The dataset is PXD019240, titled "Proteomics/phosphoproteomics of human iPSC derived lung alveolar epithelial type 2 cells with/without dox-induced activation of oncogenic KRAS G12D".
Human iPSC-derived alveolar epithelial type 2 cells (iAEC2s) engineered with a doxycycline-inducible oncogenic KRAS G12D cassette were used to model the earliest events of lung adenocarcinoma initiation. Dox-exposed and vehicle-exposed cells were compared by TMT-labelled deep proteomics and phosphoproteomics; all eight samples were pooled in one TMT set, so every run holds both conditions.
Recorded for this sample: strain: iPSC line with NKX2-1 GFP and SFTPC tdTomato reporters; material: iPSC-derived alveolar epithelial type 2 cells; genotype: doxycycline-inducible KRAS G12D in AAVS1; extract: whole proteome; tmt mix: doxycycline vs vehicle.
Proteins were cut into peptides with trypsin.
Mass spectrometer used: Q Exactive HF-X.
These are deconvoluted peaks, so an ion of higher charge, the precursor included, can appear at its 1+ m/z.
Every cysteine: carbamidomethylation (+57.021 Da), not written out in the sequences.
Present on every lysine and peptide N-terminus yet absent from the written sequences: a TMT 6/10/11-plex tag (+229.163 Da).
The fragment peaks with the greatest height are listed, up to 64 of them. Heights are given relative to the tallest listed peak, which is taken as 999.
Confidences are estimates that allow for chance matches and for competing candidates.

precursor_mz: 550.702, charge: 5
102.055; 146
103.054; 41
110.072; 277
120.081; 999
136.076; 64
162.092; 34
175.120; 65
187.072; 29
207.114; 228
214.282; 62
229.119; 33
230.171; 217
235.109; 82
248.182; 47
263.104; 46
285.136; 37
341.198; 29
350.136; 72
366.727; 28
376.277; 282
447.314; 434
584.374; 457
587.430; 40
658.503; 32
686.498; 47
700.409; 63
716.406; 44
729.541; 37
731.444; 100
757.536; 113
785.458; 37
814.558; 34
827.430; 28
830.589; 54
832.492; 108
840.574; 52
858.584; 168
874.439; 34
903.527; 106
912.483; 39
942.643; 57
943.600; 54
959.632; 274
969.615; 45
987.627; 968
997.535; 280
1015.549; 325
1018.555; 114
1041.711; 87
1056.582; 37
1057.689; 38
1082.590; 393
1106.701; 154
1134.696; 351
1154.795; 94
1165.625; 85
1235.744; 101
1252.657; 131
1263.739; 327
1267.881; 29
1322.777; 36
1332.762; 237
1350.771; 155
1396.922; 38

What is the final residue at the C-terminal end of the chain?
Lysine (K).

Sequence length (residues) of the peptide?
Length: 18 residues.

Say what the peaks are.
y1 +K = 376.277, y2 +A = 447.314, y3 +H = 584.374, y4 +F = 731.444, y5 +T = 832.492, y6 +A = 903.527, y7 +D = 1018.555, y8 +F = 1165.625, y9 +S = 1252.657, b1 +K = 587.430, b2 +V = 686.498, b3 +A = 757.536, b4 +T = 858.584, b5 +E = 987.627, b6 +F = 1134.696, b7 +E = 1263.739, b8 +S = 1350.771, b4-H2O = 840.574, b5-H2O = 969.615, b8-H2O = 1332.762, a2 = 658.503, a3 = 729.541, a4 = 830.589, a5 = 959.632, a6 = 1106.701, a7 = 1235.744, a8 = 1322.777, internal-DA = 187.072, internal-SF-CO = 207.114, internal-SF = 235.109, internal-FD = 263.104, internal-FH = 285.136, internal-SFD = 350.136, E immonium = 102.055, H immonium = 110.072, F immonium = 120.081, tag ion = 230.171

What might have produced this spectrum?
KVATEFESFSFDATFHAK (99%)

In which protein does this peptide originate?
Caspase-3 (CASP3, P42574), residues 242 to 259.

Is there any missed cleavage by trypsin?
Missed cleavage count: 1; located after K1.

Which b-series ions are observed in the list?
b1, b2, b3, b4, b5, b6, b7 and b8.